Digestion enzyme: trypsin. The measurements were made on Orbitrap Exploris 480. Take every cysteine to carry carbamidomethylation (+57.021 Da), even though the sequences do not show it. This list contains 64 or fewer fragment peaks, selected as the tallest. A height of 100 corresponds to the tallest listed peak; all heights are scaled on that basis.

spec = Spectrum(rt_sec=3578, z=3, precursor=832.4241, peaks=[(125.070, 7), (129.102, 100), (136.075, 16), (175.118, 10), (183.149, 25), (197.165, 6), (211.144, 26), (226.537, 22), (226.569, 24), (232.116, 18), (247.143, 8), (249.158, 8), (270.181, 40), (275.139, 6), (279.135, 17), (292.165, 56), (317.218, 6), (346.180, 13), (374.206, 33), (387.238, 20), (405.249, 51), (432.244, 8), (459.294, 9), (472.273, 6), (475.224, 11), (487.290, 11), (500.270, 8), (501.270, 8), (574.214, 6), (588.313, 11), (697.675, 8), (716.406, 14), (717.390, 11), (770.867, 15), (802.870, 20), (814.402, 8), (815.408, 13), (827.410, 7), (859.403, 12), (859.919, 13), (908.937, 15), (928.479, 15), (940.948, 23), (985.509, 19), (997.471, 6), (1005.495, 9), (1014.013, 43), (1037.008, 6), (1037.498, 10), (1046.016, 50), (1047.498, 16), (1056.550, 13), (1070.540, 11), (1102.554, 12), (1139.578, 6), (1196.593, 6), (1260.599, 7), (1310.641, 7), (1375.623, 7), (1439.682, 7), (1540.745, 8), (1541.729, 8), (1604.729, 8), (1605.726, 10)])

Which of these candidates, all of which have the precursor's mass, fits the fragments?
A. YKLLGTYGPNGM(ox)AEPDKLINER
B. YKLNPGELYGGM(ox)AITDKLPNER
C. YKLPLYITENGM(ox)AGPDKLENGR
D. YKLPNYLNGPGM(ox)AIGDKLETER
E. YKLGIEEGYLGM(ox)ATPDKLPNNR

C; YKLPLYITENGM(ox)AGPDKLENGR. Ion matches (b and y): 5 for A, 5 for B, 18 for C, 6 for D and 5 for E.

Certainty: 0.99
Peaks accounted for: 175.118 is y1, 346.180 is y3, 475.224 is y4, 588.313 is y5, 716.406 is y6, 928.479 is y8, 985.509 is y9, 1056.550 is y10, 1260.599 is y12, 1604.729 is y15, 802.870 is y15²⁺, 859.403 is y16²⁺, 940.948 is y17²⁺, 997.471 is y18²⁺, 1046.016 is y19²⁺, 697.675 is y19³⁺, 1102.554 is y20²⁺, 292.165 is b2, 405.249 is b3, 814.402 is y7-NH3, 1139.578 is y11-CH4SO, 1196.593 is y12-CH4SO, 1310.641 is y13-CH4SO, 1439.682 is y14-CH4SO, 770.867 is y15-CH4SO²⁺, 827.410 is y16-CH4SO²⁺, 1014.013 is y19-CH4SO²⁺, 1037.008 is y19-H2O²⁺, 1037.498 is y19-NH3²⁺, 275.139 is b2-NH3, 387.238 is b3-H2O, 183.149 is internal LP-CO, 211.144 is internal LP, 374.206 is internal PLY, 487.290 is internal LPLY, 136.075 is imm Y, 1605.726 is y15 iso1